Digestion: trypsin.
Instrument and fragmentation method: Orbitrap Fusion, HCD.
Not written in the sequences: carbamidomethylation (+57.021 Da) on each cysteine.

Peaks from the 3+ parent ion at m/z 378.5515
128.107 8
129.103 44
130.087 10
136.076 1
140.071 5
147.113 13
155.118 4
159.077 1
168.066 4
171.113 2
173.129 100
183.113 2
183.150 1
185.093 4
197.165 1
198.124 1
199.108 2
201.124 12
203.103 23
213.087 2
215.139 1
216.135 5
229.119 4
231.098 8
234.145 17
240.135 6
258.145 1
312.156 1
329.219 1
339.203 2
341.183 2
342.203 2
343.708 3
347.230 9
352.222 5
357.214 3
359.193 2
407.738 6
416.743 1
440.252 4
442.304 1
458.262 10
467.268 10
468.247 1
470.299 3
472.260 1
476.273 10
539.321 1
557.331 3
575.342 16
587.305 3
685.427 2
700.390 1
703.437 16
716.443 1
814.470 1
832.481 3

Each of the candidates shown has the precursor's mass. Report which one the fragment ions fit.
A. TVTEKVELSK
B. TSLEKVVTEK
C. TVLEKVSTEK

Answer: A, TVTEKVELSK. For the b and y ions, the match counts are 11 for A, 7 for B and 3 for C.

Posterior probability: 0.99
Labelled peaks: 173.129 = a(2), 129.103 = y(1)-H2O, 203.103 = int. TE-CO, 234.145 = y(2), 703.437 = y(6), 575.342 = y(5), 147.113 = y(1), 201.124 = b(2), 458.262 = y(4)-H2O, 476.273 = y(4), 130.087 = y(1)-NH3, 467.268 = y(8)²⁺, 347.230 = y(3), 231.098 = int. TE, 240.135 = int. EK-H2O, 407.738 = y(7)-H2O²⁺, 216.135 = y(2)-H2O, 352.222 = y(6)²⁺, 229.119 = int. VE, 343.708 = y(6)-NH3²⁺, 832.481 = y(7), 557.331 = y(5)-H2O, 470.299 = int. KVEL, 357.214 = int. EKV, 339.203 = int. EKV-H2O, 342.203 = int. VEL, 183.113 = b(2)-H2O, 213.087 = int. TE-H2O, 341.183 = int. TEK-H2O, 685.427 = y(6)-H2O, 359.193 = int. TEK, 258.145 = int. EK, 416.743 = y(7)²⁺, 329.219 = y(3)-H2O, 814.470 = y(7)-H2O